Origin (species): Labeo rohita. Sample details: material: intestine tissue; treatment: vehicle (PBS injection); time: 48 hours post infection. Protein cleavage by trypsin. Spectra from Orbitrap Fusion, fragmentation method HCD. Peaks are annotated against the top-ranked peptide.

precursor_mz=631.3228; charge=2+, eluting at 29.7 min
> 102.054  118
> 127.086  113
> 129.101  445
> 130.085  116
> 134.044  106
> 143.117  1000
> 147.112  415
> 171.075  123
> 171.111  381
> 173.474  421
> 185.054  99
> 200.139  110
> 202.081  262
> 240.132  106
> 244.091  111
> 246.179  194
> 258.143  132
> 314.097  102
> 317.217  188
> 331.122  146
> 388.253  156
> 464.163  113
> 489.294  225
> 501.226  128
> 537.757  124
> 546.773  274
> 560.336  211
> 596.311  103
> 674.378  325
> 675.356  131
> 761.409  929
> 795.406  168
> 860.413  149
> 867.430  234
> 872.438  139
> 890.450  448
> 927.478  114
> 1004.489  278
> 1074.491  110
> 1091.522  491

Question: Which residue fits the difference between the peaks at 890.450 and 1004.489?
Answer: The spacing comes out at 114.039. That corresponds to asparagine (N), residue mass 114.043.

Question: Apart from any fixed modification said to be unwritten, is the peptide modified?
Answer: Negative.

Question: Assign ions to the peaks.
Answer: 147.112 y1, 246.179 y2, 317.217 y3, 388.253 y4, 489.294 y5, 560.336 y6, 674.378 y7, 761.409 y8, 890.450 y9, 1004.489 y10, 1091.522 y11, 171.111 b2, 258.143 b3, 501.226 b5, 129.101 y1-H2O, 130.085 y1-NH3, 872.438 y9-H2O, 1074.491 y11-NH3, 537.757 y11-NH3++, 240.132 b3-H2O, 143.117 a2, 202.081 internal SN, 244.091 internal NE, 331.122 internal SNE, 102.054 imm(E)

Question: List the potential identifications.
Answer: GLSNESNATAAVK
How sure: 0.99
Lower-ranked matches: none found

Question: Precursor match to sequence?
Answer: That is an error of 0.0 ppm, since the calculated m/z is 631.3228.

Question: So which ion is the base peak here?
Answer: At m/z 143.117 the ion is a2, which denotes the first 2 residues (GL), charge 1+, minus CO.

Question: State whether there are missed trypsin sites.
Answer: Missed sites: 0.

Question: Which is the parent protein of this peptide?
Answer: hexokinase (H4Q32_009175, A0ABQ8M6F1), residues 4 to 16; the same sequence is also encoded elsewhere (other genes: 1).